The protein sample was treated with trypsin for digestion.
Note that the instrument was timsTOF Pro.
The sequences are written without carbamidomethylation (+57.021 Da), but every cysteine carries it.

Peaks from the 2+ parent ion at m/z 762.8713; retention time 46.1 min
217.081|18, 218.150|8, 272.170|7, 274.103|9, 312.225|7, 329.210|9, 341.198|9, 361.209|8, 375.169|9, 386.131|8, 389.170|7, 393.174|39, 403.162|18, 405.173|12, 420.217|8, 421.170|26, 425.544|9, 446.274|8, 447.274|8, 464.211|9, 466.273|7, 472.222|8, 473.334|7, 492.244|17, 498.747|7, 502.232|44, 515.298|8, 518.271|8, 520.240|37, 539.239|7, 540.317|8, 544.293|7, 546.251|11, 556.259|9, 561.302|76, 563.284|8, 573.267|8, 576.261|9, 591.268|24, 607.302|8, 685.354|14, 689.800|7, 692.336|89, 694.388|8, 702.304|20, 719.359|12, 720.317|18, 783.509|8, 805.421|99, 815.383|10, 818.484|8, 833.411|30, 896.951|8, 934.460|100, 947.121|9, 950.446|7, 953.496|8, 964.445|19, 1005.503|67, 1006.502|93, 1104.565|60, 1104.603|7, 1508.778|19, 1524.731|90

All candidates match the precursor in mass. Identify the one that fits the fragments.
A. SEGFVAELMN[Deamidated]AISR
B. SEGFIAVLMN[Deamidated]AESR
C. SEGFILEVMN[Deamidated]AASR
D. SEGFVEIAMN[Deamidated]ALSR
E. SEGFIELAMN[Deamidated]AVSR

It's A: SEGFVAELMN[Deamidated]AISR.

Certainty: 98%
Peaks accounted for: y4 at 446.27; y5 at 561.30; y6 at 692.34; y7 at 805.42; y8 at 934.46; y9 at 1005.50; y10 at 1104.57; y13++ at 719.36; b2 at 217.08; b3 at 274.10; b4 at 421.17; b5 at 520.24; b6 at 591.27; b7 at 720.32; b8 at 833.41; b9 at 964.45; b4-H2O at 403.16; b5-H2O at 502.23; b6-H2O at 573.27; b7-H2O at 702.30; b8-H2O at 815.38; a4 at 393.17; a5 at 492.24; a6 at 563.28; precursor at 1524.73